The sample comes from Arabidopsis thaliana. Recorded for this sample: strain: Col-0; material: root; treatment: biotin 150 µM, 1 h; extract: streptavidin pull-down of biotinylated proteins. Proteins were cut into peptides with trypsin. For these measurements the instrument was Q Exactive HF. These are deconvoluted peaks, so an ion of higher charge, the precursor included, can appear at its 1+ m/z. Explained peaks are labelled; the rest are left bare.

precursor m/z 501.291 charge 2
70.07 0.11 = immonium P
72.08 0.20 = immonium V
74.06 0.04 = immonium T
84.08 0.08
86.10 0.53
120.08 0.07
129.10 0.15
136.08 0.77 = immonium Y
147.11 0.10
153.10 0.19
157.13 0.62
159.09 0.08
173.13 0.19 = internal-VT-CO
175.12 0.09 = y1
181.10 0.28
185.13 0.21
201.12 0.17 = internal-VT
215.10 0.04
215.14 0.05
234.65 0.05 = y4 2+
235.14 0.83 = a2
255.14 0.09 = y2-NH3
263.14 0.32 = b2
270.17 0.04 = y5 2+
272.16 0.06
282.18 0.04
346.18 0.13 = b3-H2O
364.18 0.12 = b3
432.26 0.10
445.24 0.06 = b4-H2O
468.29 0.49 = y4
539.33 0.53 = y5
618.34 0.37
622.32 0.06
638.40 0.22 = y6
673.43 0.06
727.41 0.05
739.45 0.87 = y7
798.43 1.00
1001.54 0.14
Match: YVTVAPVPR
P(correct): 99%
Mods: none
Calculated monoisotopic mass: 1000.5706 Da
Intensity explained: 56%
Bonds covered: 5 of 8
Measured neutral mass: 1000.567 Da